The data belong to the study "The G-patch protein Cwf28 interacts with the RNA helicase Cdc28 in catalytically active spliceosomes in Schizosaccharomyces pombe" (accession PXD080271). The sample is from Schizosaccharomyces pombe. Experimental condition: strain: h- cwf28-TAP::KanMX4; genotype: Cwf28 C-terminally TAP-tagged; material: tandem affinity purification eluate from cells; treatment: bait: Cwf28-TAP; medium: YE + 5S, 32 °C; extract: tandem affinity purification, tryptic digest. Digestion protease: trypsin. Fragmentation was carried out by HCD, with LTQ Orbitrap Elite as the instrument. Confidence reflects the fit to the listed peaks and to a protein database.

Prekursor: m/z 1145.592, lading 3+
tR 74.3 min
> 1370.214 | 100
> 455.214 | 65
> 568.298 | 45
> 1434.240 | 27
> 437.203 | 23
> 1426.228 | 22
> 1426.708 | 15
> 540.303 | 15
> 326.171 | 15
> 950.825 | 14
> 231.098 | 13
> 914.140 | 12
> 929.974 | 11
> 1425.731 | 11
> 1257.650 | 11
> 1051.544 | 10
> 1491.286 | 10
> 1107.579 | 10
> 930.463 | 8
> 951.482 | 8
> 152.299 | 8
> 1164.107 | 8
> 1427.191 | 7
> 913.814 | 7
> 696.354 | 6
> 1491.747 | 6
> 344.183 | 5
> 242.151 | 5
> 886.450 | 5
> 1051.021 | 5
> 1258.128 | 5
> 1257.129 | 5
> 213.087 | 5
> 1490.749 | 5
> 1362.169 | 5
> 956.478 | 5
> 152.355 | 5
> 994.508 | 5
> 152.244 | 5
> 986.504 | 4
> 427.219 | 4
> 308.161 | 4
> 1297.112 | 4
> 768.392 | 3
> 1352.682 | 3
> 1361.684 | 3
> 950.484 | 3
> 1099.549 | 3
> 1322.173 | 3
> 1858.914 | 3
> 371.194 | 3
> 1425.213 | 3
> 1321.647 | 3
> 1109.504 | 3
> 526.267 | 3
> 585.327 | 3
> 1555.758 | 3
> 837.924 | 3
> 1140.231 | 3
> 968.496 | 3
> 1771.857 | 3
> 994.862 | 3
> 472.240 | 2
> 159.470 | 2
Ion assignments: 213.087 is int(TE-H2O), 231.098 is int(TE), 242.151 is int(IQ), 308.161 is b3-H2O, 326.171 is b3, 344.183 is int(ITE), 371.194 is int(EIQ), 427.219 is a4, 437.203 is b4-H2O, 455.214 is b4, 472.240 is int(TEIQ), 526.267 is int(PEWL), 540.303 is a5, 568.298 is b5, 696.354 is b6, 768.392 is int(PEWLLE), 837.924 is y13 2+, 886.450 is y14 2+, 929.974 is y15 2+, 986.504 is y16 2+, 1051.021 is y17 2+, 1099.549 is y9, 1107.579 is y18 2+, 1164.107 is y19 2+, 1361.684 is y22-NH3 2+, 1370.214 is y22 2+, 1425.213 is y23-H2O 2+, 1425.731 is y23-NH3 2+, 1426.228 is y23-NH3 2+ isotope, 1434.240 is y23 2+, 1490.749 is y24 2+, 1858.914 is y15
Suggested sequence: (pyro)-QITEIQPEWLLEISPHYFKPENIEELQK
Probability: 0.90
Competing matches: nothing close
Modifications: cyclisation to pyroglutamate on the N-terminus
Explained intensity: 70%
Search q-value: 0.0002
From protein: Pre-mRNA-splicing factor ATP-dependent RNA helicase-like protein cdc28 (cdc28, Q10752)
Location: 1021-1048
Species: Schizosaccharomyces pombe
Measured neutral mass: 3433.754 Da